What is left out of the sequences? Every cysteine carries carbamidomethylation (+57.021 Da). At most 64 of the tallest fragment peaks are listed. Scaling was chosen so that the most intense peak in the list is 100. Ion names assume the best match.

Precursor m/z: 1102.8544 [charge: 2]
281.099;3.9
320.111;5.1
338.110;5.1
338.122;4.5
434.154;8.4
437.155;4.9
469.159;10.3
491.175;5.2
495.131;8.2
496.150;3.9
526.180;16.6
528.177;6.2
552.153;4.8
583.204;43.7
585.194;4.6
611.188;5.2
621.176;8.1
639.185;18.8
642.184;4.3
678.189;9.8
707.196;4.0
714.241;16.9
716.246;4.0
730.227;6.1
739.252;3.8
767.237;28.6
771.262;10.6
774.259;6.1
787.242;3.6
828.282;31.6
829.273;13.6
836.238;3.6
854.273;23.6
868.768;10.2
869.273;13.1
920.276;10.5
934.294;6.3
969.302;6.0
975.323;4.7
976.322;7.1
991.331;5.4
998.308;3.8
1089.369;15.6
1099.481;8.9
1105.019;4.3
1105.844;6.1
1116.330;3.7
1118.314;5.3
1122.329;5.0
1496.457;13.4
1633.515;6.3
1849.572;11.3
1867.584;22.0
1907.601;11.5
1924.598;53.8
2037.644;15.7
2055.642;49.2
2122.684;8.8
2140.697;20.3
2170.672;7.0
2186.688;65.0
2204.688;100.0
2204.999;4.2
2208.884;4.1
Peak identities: 281.099 = y2, 320.111 = y3-H2O, 338.122 = y3, 469.159 = y4, 495.131 = b4, 526.180 = y5, 552.153 = b5, 583.204 = y6, 611.188 = a6, 621.176 = b6-H2O, 639.185 = b6, 678.189 = b7-H2O, 714.241 = y7, 739.252 = a8, 767.237 = b8, 771.262 = y8, 828.282 = y9, 854.273 = b9, 969.302 = b10, 975.323 = y10, 1089.369 = y12, 1116.330 = b11, 1849.572 = b20-H2O, 1867.584 = b20, 1924.598 = b21, 2037.644 = b22-H2O, 2055.642 = b22, 2204.688 = parent
ID: SCSCGSGASDM(+15.99)GGM(+15.99)GGMGGMGMM, 99%
Chemical formula: C77H129N25O34S8; Intensity explained: 63%; Bond coverage: 17 of 22; From protein: Chaperonin GroEL (groEL, B2UKV8); Protein positions: 528-550; Precursor neutral mass: 2203.694 Da; Stretches of unproven order: S1-C4, G7-A8

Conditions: Sample source (organism): Akkermansia muciniphila ATCC BAA-835. Conditions of this sample: strain: ATCC BAA-835; treatment: monoculture; medium: BHI base medium; material: cell pellet; time: 24 h. For digestion, trypsin was used. Data were collected on timsTOF Pro.